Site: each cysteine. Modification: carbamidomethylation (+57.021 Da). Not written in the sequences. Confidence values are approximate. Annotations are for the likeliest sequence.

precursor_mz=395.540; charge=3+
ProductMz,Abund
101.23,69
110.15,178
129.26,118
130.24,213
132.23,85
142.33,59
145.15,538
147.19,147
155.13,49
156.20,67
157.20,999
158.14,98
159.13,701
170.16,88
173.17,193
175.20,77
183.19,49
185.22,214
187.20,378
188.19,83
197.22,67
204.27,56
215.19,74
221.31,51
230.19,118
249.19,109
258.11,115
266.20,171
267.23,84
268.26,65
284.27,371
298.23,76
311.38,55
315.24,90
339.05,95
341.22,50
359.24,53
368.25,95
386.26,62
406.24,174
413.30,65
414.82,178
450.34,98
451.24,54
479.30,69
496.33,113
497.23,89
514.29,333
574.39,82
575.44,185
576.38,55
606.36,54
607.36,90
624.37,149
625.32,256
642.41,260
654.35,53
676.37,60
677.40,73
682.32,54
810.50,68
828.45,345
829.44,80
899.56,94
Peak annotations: 147.19 (y1), 284.27 (y2), 413.30 (y3), 514.29 (y4), 642.41 (y5), 828.45 (y6), 414.82 (y6 2+), 899.56 (y7), 450.34 (y7 2+), 185.22 (b2), 129.26 (y1-H2O), 130.24 (y1-NH3), 266.20 (y2-H2O), 496.33 (y4-H2O), 624.37 (y5-H2O), 625.32 (y5-NH3), 810.50 (y6-H2O), 654.35 (b6-NH3), 157.20 (a2), 110.15 (H immonium), 159.13 (W immonium), 829.44 (y6 isotope)
Possible sequences:
  ALTAWQTEHK (0.99)
Modified residues: none; Molecular formula: C53H81N15O16; Calculated monoisotopic mass: 1183.5986 Da; Share of listed intensity explained: 55%; Bonds covered: 8 of 9; Precursor neutral mass: 1183.598 Da; Order not shown by the fragments: A1-L2

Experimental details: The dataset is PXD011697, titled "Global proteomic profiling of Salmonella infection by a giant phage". The sample was prepared from Salmonella phage SPN3US. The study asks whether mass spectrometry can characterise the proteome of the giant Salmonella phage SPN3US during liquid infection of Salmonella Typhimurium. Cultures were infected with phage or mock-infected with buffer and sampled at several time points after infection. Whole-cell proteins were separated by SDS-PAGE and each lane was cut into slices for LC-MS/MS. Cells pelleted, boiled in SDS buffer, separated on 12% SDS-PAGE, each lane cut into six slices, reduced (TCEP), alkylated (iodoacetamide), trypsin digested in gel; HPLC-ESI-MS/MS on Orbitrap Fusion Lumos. Conditions of this sample: material: cells; medium: M9CA medium with glucose. Digest: trypsin. Acquisition instrument: Orbitrap Fusion Lumos. Expect fragment mass errors of up to 0.5 m/z.